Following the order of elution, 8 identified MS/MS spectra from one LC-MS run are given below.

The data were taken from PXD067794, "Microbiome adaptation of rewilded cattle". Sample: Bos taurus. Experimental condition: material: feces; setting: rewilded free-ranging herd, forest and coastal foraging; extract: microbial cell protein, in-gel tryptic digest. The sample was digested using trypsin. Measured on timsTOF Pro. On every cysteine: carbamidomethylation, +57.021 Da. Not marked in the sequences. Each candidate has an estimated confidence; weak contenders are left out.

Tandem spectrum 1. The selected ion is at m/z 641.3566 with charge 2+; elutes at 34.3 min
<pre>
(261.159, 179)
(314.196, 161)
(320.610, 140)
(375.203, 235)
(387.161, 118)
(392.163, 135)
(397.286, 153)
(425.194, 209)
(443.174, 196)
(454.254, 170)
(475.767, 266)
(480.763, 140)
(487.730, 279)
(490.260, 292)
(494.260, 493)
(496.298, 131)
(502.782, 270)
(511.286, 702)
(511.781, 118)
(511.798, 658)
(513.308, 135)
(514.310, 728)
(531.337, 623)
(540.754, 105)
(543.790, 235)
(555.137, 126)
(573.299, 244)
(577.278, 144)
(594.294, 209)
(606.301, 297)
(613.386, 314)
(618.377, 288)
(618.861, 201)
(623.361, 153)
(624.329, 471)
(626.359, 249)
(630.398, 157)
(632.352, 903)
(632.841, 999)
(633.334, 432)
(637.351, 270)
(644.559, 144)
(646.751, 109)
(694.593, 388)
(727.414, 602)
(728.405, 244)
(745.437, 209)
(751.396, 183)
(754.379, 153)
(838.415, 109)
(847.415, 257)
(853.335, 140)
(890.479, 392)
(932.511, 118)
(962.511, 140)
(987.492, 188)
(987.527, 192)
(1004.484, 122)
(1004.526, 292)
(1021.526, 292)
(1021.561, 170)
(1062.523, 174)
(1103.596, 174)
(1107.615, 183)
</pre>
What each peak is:
- 531.34: y4
- 630.40: y5
- 454.25: y7²⁺
- 1021.56: y8
- 511.29: y8²⁺
- 261.16: b2
- 375.20: b3
- 838.42: b7
- 1107.62: b9
- 314.20: y2-NH3
- 514.31: y4-NH3
- 613.39: y5-NH3
- 727.41: y6-NH3
- 890.48: y7-NH3
- 1004.53: y8-NH3
- 632.35: precursor-H2O²⁺
- 632.84: precursor-NH3²⁺
Best candidate: FLNYNVSIRR (near certain, 99%)
Taxon: Bos taurus

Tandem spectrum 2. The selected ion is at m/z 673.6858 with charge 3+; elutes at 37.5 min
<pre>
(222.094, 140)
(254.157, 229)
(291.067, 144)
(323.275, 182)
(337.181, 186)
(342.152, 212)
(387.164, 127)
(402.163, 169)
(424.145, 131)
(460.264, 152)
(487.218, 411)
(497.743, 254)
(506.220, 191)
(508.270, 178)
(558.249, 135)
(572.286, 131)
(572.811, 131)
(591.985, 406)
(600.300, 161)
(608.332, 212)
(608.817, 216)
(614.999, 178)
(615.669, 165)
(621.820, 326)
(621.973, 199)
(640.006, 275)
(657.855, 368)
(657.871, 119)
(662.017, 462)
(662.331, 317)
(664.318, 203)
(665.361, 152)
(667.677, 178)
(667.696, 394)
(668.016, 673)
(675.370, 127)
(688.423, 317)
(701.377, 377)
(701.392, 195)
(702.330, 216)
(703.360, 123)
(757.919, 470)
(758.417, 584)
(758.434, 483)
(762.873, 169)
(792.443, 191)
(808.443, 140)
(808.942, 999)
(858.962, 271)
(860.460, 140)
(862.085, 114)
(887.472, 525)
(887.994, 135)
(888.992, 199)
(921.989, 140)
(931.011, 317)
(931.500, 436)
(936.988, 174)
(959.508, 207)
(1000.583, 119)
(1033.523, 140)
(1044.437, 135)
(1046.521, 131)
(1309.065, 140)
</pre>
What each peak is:
- 460.26: y3
- 572.81: y10²⁺
- 608.33: y11²⁺
- 657.86: y12²⁺
- 701.38: y13²⁺
- 757.92: y14²⁺
- 808.44: y15²⁺
- 858.96: y16²⁺
- 887.47: y17²⁺
- 591.99: y17³⁺
- 931.01: y18²⁺
- 959.51: y19²⁺
- 640.01: y19³⁺
- 921.99: y18-H2O²⁺
- 487.22: b6-H2O
- 600.30: b7-H2O
- 667.68: precursor-H2O³⁺
- 668.02: precursor-NH3³⁺
- 758.42: y14²⁺ isotope
Best candidate: TGSGTTLSVAGADVQTLRER (near certain, 99%)
Taxon: Bos taurus

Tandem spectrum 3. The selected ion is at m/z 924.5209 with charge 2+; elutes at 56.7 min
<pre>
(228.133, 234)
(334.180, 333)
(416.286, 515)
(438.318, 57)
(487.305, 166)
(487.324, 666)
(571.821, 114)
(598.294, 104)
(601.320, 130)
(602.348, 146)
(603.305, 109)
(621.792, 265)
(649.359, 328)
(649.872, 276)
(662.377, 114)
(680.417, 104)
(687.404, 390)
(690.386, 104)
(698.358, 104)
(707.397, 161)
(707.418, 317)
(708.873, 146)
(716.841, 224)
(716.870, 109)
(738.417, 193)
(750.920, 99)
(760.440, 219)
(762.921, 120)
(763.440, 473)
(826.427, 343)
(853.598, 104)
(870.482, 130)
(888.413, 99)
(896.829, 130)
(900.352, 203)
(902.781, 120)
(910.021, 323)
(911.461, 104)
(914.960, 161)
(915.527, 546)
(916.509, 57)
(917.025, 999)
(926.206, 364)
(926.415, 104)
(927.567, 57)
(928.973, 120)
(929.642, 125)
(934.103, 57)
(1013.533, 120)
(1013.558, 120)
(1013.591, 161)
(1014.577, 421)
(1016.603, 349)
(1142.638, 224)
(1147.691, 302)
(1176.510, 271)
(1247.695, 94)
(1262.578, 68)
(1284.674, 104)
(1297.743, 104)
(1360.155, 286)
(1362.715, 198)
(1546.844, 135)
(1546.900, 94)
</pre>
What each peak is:
- 416.29: y4
- 487.32: y5
- 602.35: y6
- 916.51: y9
- 1013.56: y10
- 1297.74: y13
- 649.36: y13²⁺
- 762.92: y15²⁺
- 707.42: b7
- 716.87: b14²⁺
- 690.39: b7-NH3
- 915.53: precursor-H2O²⁺
- 598.29: PSRADA internal
Best candidate: (pyro)-QVLLNGVQPSRADALVGK (very likely, 90%)
Taxon: Bos taurus

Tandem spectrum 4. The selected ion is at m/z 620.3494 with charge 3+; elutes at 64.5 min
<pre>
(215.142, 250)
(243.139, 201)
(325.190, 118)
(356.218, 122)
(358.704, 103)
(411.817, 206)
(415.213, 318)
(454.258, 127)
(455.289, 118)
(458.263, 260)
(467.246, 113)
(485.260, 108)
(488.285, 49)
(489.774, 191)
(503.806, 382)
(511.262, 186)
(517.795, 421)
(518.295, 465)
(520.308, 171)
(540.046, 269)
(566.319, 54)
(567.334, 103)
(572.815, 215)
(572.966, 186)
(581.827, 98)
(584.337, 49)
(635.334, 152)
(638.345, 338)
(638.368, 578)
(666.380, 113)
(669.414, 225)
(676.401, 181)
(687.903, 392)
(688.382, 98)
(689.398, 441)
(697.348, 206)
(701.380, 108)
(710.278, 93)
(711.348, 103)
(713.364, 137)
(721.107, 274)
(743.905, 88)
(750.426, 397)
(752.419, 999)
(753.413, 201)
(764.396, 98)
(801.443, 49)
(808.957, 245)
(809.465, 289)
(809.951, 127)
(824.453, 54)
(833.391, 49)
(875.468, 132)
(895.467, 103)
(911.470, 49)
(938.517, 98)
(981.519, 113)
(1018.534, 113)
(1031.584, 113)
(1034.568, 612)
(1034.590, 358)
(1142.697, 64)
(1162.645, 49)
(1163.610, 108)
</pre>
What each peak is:
- 711.35: y6
- 824.45: y7
- 1034.57: y9
- 517.80: y9²⁺
- 1162.65: y10
- 581.83: y10²⁺
- 638.37: y11²⁺
- 687.90: y12²⁺
- 752.42: y13²⁺
- 808.96: y14²⁺
- 243.14: b2
- 356.22: b3
- 485.26: b4
- 584.34: b5
- 572.82: y10-H2O²⁺
- 743.91: y13-NH3²⁺
- 467.25: b4-H2O
- 566.32: b5-H2O
- 215.14: a2
- 455.29: LIEV internal
- 518.30: y9²⁺ isotope
- 809.47: y14²⁺ isotope
Best candidate: ELIEVLQPLIAEHQAR (near certain, 99%)
Taxon: Bos taurus

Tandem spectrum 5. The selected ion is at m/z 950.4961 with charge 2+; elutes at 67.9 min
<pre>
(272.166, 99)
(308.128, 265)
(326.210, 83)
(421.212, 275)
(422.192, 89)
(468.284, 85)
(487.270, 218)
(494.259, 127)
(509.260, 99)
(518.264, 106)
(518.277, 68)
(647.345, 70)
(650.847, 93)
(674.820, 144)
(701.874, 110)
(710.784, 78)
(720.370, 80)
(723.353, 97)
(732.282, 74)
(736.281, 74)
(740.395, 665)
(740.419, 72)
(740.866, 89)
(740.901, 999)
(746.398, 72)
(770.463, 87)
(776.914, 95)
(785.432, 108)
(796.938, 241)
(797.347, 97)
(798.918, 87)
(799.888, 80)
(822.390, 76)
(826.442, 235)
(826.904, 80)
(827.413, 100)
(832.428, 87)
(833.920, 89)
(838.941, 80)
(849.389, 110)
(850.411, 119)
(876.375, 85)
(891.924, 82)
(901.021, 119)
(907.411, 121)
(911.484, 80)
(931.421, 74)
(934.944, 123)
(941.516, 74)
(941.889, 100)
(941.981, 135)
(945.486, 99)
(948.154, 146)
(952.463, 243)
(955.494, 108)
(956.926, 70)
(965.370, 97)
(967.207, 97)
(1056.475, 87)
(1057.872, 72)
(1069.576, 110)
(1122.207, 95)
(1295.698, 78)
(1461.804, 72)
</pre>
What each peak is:
- 487.27: y5
- 826.44: y8
- 955.49: y9
- 1295.70: y12
- 740.40: y14²⁺
- 796.94: y15²⁺
- 308.13: b3
- 421.21: b4
- 518.26: b5
- 832.43: b8
- 945.49: b9
- 1461.80: y14-H2O
- 941.98: precursor-NH3²⁺
- 740.90: y14²⁺ isotope
Best candidate: SGYIPSNILEPLESGAPR (very likely, 90%)
Taxon: Bos taurus

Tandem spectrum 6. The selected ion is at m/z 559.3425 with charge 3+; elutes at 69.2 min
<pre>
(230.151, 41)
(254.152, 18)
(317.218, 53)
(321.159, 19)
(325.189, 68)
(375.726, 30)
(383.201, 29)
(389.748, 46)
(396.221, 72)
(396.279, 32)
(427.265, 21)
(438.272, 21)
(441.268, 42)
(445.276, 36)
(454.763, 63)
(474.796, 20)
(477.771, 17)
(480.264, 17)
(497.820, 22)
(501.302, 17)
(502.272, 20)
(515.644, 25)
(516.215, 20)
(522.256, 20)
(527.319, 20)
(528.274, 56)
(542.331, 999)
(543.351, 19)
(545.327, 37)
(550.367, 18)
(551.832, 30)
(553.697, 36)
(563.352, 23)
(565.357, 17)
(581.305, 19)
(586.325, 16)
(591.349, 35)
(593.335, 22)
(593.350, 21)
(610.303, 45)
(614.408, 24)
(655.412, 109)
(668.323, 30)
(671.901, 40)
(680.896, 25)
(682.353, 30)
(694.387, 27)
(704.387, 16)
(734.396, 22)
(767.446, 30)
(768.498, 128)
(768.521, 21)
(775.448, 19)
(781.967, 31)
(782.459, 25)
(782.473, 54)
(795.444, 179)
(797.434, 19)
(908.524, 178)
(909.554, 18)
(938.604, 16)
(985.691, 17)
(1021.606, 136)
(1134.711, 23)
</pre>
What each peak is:
- 317.22: y3
- 445.28: y4
- 542.33: y5
- 655.41: y6
- 768.50: y7
- 938.60: y9
- 781.97: y14²⁺
- 591.35: b5
- 795.44: b7
- 908.52: b8
- 454.76: b8²⁺
- 1021.61: b9
- 427.27: y4-H2O
- 563.35: a5
- 767.45: a7
- 230.15: TK internal
- 325.19: PQV internal
- 396.22: PQVA internal
- 438.27: IPQV internal
- 782.47: y14²⁺ isotope
Best candidate: LTTKFFGILIPQVAK (near certain, 99%)
Taxon: Bos taurus

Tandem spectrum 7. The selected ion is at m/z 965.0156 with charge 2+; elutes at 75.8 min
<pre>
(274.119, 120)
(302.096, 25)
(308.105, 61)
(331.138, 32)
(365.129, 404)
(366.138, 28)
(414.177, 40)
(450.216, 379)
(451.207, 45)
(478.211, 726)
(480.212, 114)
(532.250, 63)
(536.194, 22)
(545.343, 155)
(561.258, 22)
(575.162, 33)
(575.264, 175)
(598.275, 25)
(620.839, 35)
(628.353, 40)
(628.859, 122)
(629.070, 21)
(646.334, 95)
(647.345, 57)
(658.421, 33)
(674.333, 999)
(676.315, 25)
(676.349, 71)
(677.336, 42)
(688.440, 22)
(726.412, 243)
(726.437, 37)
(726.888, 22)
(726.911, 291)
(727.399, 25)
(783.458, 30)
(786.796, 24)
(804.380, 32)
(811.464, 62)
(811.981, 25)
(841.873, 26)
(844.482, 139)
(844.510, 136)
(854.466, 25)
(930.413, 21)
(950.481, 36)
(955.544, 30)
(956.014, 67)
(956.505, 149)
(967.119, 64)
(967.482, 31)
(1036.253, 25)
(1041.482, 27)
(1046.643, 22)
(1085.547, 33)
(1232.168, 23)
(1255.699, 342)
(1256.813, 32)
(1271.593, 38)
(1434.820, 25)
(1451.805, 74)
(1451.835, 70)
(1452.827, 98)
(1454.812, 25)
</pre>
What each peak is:
- 545.34: y5
- 658.42: y6
- 844.48: y8
- 1255.70: y12
- 628.35: y12²⁺
- 1451.84: y14
- 726.41: y14²⁺
- 811.46: y16²⁺
- 308.11: b2
- 365.13: b3
- 478.21: b4
- 575.26: b5
- 674.33: b6
- 1085.55: b10
- 1271.59: b12
- 450.22: a4
- 646.33: a6
- 956.01: precursor-H2O²⁺
- 956.51: precursor-NH3²⁺
- 726.91: y14²⁺ isotope
- 1452.83: y14 isotope
Best candidate: FCGLPVPNTVGELGTVLR (very likely, 90%)
Taxon: Bos taurus

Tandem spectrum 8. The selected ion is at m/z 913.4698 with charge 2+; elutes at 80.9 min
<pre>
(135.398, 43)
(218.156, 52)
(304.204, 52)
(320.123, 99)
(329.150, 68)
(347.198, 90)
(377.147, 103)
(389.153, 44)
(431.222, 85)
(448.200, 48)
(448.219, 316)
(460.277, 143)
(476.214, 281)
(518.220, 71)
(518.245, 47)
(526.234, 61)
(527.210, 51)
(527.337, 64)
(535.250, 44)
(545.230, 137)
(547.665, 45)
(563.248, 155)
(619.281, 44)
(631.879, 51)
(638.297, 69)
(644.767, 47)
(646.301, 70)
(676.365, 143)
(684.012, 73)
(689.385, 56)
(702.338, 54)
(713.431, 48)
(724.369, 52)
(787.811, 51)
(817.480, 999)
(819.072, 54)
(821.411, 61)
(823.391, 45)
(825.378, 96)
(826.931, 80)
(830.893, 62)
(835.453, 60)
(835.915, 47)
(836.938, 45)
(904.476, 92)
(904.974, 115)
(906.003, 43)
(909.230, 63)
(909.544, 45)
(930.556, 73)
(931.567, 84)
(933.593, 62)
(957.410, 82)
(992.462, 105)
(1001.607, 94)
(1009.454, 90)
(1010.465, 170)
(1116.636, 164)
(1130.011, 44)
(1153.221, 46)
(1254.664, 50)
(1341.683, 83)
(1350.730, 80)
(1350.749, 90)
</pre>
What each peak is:
- 347.20: y3
- 460.28: y4
- 817.48: y7
- 930.56: y8
- 1001.61: y9
- 1116.64: y10
- 1350.73: y12
- 329.15: b4
- 476.21: b5
- 563.25: b6
- 1009.45: b10
- 545.23: b6-H2O
- 448.22: a5
- 535.25: a6
- 904.48: precursor-H2O²⁺
- 904.97: precursor-NH3²⁺
- 320.12: DGF internal
- 931.57: y8 isotope
Best candidate: GVDGFSFDALPFLLEAK (near certain, 99%)
Taxon: Bos taurus